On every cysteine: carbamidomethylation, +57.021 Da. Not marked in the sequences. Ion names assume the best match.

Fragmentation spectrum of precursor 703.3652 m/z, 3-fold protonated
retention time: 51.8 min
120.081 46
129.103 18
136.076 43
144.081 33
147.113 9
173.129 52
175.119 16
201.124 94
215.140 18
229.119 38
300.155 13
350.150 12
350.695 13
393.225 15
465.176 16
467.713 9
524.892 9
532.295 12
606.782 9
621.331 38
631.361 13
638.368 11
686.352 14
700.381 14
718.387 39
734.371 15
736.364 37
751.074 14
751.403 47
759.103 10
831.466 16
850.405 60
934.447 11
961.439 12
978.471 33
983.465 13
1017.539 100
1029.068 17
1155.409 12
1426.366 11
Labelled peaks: immonium F = 120.081; int(SL-CO) = 173.129; y(1) = 175.119; int(SL) = 201.124; int(EV) = 229.119; int(LAD) = 300.155; b(6)-H2O^2 = 350.695; y(3) = 393.225; b(4) = 532.295; y(5) = 621.331; b(5) = 631.361; b(6)-H2O = 700.381; b(6) = 718.387; y(6) = 736.364; b(7) = 831.466; y(7) = 850.405; y(8)-NH3 = 961.439; y(8) = 978.471; b(9) = 1017.539
Assignment: RVFEVSLADLQNDEVAFR - near certain, 99%
Modifications: none
Formula: C93H146N26O30
Calculated monoisotopic mass: 2107.0698 Da
Mass error: +1.9 ppm
Matched intensity: 65%
Bond coverage: 11 of 17
Protein's organism: Homo sapiens
Observed mass: 2107.074 Da
Order not fixed by the main ion series: R1-E4, A8-D9, E14-V15, A16-F17

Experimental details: The sample was prepared from Homo sapiens. These are HCD spectra.